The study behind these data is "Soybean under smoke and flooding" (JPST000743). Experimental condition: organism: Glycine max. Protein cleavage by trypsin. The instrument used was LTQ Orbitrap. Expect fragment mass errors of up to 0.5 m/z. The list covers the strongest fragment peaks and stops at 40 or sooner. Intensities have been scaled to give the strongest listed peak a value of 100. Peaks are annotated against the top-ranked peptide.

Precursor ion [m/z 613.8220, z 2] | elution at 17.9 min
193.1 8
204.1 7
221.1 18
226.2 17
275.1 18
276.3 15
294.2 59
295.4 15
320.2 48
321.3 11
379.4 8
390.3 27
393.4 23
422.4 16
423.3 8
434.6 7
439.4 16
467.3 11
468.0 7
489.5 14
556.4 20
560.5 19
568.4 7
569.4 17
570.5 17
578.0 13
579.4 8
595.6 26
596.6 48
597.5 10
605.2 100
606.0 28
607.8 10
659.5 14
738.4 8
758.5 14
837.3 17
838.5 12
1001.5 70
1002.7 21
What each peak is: 204.1 [y2] | 390.3 [y4] | 489.5 [y5] | 560.5 [y6] | 659.5 [y7] | 758.5 [y8] | 1001.5 [y11] | 226.2 [b2] | 568.4 [b6] | 738.4 [b8] | 605.2 [prec-H2O++] | 1002.7 [y11 isotope]
Leading candidate: PQGGEVVAVGEGK (near certain, 99%)
Modified residues: none | Theoretical neutral mass: 1225.6303 Da | Error: -0.7 ppm | Share of listed intensity explained: 38%